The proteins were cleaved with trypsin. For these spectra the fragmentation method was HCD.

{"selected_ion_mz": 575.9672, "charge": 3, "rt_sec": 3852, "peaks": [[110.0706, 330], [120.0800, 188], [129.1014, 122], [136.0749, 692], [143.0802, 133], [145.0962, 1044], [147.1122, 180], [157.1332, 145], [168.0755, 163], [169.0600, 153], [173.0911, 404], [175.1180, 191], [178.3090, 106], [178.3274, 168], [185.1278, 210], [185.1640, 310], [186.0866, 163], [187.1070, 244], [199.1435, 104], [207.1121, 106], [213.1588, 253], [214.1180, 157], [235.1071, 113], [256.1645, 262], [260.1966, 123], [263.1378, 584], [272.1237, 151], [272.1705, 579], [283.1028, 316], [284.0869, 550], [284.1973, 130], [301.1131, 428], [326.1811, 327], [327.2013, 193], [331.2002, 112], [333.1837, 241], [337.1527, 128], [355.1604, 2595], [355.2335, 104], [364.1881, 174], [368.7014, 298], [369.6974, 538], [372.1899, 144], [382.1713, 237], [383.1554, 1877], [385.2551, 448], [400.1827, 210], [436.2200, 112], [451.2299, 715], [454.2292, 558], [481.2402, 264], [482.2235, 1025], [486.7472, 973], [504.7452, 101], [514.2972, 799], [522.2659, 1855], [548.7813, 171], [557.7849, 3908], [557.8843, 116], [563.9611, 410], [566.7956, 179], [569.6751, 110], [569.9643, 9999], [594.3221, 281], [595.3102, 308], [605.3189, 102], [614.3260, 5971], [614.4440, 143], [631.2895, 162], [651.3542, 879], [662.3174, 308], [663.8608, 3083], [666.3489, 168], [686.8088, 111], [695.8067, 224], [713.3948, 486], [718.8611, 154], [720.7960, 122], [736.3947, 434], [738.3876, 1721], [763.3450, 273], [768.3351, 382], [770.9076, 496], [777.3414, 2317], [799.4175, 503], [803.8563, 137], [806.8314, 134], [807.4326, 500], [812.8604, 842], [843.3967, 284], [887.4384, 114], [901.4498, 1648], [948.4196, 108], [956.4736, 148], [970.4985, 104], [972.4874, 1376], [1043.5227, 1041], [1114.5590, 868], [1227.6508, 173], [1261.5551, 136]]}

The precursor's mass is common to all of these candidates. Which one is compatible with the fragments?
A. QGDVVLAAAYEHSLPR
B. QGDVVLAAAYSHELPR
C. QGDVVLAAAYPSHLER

Candidate B: QGDVVLAAAYSHELPR.

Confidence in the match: 99%
Fragment annotation: imm. H at 110.0706, imm. Y at 136.0749, internal AA at 143.0802, internal LA-CO at 157.1332, b2-H2O at 168.0755, b2-NH3 at 169.0600, y1 at 175.1180, internal LA at 185.1278, internal VL-CO at 185.1640, b2 at 186.0866, internal VV at 199.1435, internal AY-CO at 207.1121, internal VL at 213.1588, internal AAA at 214.1180, internal AY at 235.1071, internal LAA at 256.1645, internal GDV at 272.1237, y2 at 272.1705, b3-H2O at 283.1028, b3-NH3 at 284.0869, internal VLA at 284.1973, b3 at 301.1131, y5^2+ at 326.1811, internal LAAA at 327.2013, internal VLAA at 355.2335, y6^2+ at 369.6974, a4 at 372.1899, b4-H2O at 382.1713, b4-NH3 at 383.1554, y3 at 385.2551, b4 at 400.1827, y7^2+ at 451.2299, b5-H2O at 481.2402, b5-NH3 at 482.2235, y8^2+ at 486.7472, y4 at 514.2972, y9^2+ at 522.2659, y10-H2O^2+ at 548.7813, y10^2+ at 557.7849, precursor-H2O^3+ at 569.9643, b6-H2O at 594.3221, b6-NH3 at 595.3102, y11-H2O^2+ at 605.3189, y11^2+ at 614.3260, y5 at 651.3542, b13-H2O^2+ at 662.3174, y12^2+ at 663.8608, b7-NH3 at 666.3489, y13^2+ at 713.3948, b14-H2O^2+ at 718.8611, b8-H2O at 736.3947, y6 at 738.3876, y14^2+ at 770.9076, y15^2+ at 799.4175, b9-H2O at 807.4326, y7 at 901.4498, b10-H2O at 970.4985, y8 at 972.4874, y9 at 1043.5227, y10 at 1114.5590, y11 at 1227.6508